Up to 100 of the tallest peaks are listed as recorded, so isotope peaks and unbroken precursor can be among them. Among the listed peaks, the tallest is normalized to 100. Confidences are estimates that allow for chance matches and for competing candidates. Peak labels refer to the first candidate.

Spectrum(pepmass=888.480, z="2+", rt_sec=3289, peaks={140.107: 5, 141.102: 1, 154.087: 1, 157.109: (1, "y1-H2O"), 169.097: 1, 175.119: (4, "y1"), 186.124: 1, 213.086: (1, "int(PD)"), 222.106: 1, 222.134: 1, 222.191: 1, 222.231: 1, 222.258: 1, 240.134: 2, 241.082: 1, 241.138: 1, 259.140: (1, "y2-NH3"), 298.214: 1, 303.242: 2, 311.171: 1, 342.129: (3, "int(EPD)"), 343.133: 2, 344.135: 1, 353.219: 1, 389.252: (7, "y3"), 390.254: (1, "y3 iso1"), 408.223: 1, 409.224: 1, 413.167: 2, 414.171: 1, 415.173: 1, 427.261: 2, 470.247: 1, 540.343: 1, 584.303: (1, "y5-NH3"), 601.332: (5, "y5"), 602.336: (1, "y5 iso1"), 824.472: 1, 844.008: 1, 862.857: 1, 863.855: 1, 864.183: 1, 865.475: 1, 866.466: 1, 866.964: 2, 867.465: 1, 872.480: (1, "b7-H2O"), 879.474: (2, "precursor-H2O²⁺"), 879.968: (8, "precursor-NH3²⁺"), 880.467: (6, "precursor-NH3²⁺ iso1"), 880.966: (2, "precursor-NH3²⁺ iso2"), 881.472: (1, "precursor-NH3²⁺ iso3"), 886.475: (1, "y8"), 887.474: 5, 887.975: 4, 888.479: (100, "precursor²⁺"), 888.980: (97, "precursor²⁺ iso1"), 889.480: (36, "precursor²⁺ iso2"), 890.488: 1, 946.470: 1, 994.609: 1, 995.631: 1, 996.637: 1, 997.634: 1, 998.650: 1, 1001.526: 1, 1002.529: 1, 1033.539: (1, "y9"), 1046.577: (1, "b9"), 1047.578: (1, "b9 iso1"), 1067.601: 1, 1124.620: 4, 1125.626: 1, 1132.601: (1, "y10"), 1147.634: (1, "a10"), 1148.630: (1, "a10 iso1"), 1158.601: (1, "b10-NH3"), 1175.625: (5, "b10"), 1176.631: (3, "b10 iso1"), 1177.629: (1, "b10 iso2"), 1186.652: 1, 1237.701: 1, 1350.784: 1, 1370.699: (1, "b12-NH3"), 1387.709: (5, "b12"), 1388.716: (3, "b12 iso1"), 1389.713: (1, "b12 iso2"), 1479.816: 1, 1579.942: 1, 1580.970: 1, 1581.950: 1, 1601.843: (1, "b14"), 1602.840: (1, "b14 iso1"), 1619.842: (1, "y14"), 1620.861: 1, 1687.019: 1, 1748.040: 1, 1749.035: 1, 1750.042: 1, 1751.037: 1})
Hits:
* RAMK[+56.0262]TVFGVEPDLTR, good, 90%
Calculated monoisotopic mass: 1774.9400 Da; Intensity explained: 81%; Cleavages seen: 8 of 14; Source protein: Cytosolic non-specific dipeptidase (CNDP2, Q96KP4); Protein positions: 399-413; Protein's organism: Homo sapiens

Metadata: Sample origin: Homo sapiens. Conditions of this sample: strain: U2OS; material: cells (histone gel bands from total extract). The protein sample was treated with trypsin for digestion. Instrument and fragmentation method: Q Exactive HF, HCD.